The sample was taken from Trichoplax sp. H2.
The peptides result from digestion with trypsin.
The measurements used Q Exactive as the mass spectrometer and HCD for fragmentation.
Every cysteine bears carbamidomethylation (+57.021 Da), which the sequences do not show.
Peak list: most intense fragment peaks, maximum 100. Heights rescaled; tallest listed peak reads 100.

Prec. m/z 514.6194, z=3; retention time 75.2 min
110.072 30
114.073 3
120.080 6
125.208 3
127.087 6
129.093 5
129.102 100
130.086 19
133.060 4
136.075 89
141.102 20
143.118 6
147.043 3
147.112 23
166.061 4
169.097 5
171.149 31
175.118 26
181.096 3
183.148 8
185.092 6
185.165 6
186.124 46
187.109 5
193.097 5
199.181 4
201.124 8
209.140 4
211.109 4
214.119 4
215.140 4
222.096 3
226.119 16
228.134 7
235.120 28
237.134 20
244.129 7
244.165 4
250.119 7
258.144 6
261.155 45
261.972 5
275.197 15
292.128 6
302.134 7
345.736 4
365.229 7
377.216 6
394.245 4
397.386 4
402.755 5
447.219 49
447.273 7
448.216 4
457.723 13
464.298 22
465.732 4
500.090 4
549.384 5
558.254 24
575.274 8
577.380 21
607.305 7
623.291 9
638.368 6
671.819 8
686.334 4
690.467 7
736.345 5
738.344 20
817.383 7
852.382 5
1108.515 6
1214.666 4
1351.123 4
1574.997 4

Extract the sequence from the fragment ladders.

The precursor ion at m/z 514.6194 carries charge 3+, so its neutral mass is 1540.836 Da.

From a start of water plus a proton (19.018), the y ions read from the C-terminal end:
y1 147.112: +128.094 = K
y2 261.155: +114.043 = N
y(n) 447.219: +186.064 = a gap that may be W, or A + D, or E + G (this step gives no order)
y(n) 575.274: +128.055 = Q
y(n) 738.344: +163.070 = Y
y(n) 852.382: +114.038 = N
End of the y ladder to MH+: 689.46 = residues left unassigned

b ladder as read from the N-terminus, with a proton (1.007) as the base:
b(n) 365.229: +364.222 = residues left unassigned
b(n) 464.298: +99.069 = V
b(n) 577.380: +113.082 = L/I
b(n) 690.467: +113.087 = L/I

These singly charged ions give only part of the sequence: [364.222 Da]VLLNYQ[186.064 Da]NK. Any L could be I.

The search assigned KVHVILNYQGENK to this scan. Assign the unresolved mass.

The gap of 364.222 is KVH, calculated 364.222.
The gap of 186.064 is GE, calculated 186.064.
Calculated mass 1540.836 Da; observed 1540.836 Da.

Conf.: 0.99
Labelled peaks: y1-H2O at 129.102 | immonium Y at 136.075 | y4 at 447.219 | y2 at 261.155 | immonium H at 110.072 | y5-NH3 at 558.254 | y1 at 147.112 | b4 at 464.298 | b5 at 577.380 | internal VH at 237.134 | y6 at 738.344 | y1-NH3 at 130.086 | y5 at 575.274 | b6 at 690.467 | internal LN at 228.134 | b3 at 365.229 | y2-NH3 at 244.129 | b4-NH3 at 447.273 | internal YQ at 292.128 | y7 at 852.382 | b7 2+ at 402.755 | a5 at 549.384 | b7-NH3 2+ at 394.245 | b6 2+ at 345.736 | internal VH-CO at 209.140